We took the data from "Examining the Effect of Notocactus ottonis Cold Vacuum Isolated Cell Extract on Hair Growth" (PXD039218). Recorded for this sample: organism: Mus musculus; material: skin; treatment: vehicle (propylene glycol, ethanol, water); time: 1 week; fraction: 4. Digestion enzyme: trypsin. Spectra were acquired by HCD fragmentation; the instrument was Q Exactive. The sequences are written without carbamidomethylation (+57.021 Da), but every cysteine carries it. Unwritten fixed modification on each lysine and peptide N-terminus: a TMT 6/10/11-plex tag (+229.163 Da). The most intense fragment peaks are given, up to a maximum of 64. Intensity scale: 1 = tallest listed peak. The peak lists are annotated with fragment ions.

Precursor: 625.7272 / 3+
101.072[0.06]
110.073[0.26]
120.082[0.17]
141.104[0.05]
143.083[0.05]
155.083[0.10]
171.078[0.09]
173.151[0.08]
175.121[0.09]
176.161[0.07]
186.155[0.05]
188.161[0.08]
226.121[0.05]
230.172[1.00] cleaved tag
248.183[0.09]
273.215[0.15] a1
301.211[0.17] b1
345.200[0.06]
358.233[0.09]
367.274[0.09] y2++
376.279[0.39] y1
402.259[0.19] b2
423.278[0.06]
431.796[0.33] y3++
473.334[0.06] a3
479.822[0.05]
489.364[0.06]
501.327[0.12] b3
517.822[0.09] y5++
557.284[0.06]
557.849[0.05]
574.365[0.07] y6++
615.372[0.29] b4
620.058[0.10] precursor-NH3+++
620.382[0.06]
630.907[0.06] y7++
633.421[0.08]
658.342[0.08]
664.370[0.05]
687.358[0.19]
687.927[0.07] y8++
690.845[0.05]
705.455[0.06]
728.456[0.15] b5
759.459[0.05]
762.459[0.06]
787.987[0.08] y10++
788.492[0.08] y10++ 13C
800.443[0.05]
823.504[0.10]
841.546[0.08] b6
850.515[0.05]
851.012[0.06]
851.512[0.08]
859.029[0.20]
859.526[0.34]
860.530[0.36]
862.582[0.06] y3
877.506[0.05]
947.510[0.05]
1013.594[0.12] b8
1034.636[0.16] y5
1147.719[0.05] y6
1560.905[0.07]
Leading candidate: ATVNLLGDEKK
Conf.: almost certain
Chemical formula: C75[13C]12H150N17[15N]3O24; Cleavages seen: 9 of 10; Precursor neutral mass: 1874.160 Da